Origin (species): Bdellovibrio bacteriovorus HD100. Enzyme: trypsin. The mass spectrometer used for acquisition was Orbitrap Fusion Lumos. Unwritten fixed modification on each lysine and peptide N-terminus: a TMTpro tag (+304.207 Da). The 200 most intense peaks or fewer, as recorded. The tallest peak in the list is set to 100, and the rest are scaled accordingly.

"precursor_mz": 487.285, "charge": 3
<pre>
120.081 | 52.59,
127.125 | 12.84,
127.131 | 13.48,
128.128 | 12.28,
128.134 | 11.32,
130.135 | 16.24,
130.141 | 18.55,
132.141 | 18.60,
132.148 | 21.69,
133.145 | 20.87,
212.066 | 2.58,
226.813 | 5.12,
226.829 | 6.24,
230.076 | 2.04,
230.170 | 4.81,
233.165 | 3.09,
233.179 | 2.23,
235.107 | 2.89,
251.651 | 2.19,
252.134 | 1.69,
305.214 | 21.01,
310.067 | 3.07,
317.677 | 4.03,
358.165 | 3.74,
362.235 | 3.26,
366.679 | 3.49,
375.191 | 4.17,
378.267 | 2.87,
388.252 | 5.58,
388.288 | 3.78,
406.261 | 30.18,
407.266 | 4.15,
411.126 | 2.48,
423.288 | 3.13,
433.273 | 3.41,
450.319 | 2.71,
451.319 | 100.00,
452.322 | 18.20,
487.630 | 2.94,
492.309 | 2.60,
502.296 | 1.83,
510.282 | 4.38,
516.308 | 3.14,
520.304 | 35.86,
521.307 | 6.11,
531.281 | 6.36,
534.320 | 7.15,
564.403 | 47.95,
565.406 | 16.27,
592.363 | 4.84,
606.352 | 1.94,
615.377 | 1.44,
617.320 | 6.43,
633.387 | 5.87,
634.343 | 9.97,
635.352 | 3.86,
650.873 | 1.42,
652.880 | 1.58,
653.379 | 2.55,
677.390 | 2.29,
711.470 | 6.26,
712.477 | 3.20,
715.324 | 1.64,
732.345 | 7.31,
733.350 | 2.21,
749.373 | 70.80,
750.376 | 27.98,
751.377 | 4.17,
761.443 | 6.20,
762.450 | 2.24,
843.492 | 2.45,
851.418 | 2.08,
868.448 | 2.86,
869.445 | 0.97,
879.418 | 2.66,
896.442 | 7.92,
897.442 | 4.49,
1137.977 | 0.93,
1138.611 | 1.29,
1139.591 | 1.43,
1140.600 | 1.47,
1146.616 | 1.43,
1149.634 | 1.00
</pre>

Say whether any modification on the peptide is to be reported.
None to report.

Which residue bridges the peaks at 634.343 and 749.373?
Spacing 115.030 -> aspartate (D), residue mass 115.027.

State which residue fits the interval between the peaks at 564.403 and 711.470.
Delta = 147.067; match: phenylalanine (F) (residue mass 147.068).

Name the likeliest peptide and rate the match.
TNNDFLK [99%]

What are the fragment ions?
120.08 imm F, 127.13 tag reporter, 127.13 tag reporter, 128.13 tag reporter, 128.13 tag reporter, 130.14 tag reporter, 130.14 tag reporter, 132.14 tag reporter, 132.15 tag reporter, 133.15 tag reporter, 230.08 int(ND), 305.21 whole tag, 378.27 a1, 406.26 b1, 407.27 b1 isotope, 451.32 y1, 452.32 y1 isotope, 492.31 a2, 502.30 b2-H2O, 520.30 b2, 521.31 b2 isotope, 564.40 y2, 565.41 y2 isotope, 606.35 a3, 617.32 b3-NH3, 634.34 b3, 635.35 b3 isotope, 711.47 y3, 712.48 y3 isotope, 732.35 b4-NH3, 733.35 b4-NH3 isotope, 749.37 b4, 750.38 b4 isotope, 751.38 b4 2nd isotope, 868.45 a5, 869.45 a5 isotope, 879.42 b5-NH3, 896.44 b5, 897.44 b5 isotope

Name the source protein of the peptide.
Transcription termination factor Rho (rho, Q6MRL2), residues 569 to 575.

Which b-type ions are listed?
b1, b2, b3, b4 and b5.

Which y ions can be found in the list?
y1, y2 and y3.